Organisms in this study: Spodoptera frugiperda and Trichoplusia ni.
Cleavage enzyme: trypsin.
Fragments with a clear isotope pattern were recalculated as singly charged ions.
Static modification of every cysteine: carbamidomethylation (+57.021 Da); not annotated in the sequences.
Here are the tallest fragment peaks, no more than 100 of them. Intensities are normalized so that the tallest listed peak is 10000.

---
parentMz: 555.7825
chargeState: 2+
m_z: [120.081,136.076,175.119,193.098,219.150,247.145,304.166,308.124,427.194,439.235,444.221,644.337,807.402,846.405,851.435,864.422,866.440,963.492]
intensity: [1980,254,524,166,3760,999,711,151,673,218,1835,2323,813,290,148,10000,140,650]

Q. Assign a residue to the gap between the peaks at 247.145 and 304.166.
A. Measured gap 57.021 versus residue mass 57.021: a match to glycine (G).

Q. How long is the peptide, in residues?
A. 10 residues.

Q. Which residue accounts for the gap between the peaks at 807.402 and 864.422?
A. The residue mass of glycine (G) is 57.021, which matches the gap of 57.020.

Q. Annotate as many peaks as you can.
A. 864.42 (y8+), 219.15 (a2+), 644.34 (y6+), 120.08 (imm F), 444.22 (y4+), 247.15 (b2+), 807.40 (y7+), 304.17 (b3+), 427.19 (y4-NH3+), 963.49 (y9+), 175.12 (y1+), 846.41 (y8-H2O+), 136.08 (imm Y), 308.12 (GYS internal)

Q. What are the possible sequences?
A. FVGYSLPGDR
Chance of being right: 99%

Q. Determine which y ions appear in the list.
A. y1, y4, y6, y7, y8 and y9.

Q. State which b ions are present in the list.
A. b2 and b3.